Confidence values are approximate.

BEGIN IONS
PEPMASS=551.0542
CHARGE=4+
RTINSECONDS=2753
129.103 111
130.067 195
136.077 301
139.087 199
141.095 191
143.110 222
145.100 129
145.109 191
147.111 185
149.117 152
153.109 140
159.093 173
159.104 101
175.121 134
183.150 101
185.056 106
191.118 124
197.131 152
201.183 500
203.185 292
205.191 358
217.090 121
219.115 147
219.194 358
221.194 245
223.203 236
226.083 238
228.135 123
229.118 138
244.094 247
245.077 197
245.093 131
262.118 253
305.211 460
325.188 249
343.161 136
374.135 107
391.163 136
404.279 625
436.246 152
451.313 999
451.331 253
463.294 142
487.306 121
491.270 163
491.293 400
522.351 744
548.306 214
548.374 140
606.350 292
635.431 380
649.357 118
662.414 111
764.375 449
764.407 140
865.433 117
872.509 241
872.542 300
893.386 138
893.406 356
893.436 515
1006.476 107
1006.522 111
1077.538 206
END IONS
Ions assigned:
  451.31 y1 +K[iTRAQ8plex]
  522.35 y2 +A
  635.43 y3 +L
  491.29 b1 +[iTRAQ8plex]-W
  548.31 b2 +G
  649.36 b3 +T
  764.38 b4 +D
  893.44 b5 +E
  1006.52 b6 +L
  1077.54 b7 +A
  463.29 a1
  865.43 a5
  159.09 imm. W
  305.21 cleaved tag
Proposed peptide: [iTRAQ8plex]-WGTDELAFNEVLAK[iTRAQ8plex] 99%
Elemental formula: C87[13C]14H157N23[15N]2O29 | Calculated mass: 2200.1989 Da | Backbone bonds with an ion: 10 of 13 | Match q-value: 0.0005 | Species: Felis catus | Order not fixed by the main ion series: F8-V11

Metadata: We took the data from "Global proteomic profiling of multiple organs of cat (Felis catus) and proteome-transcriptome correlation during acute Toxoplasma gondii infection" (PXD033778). The sample under study is from Felis catus. The proteins had been digested by trypsin. The spectra were recorded on TripleTOF 5600.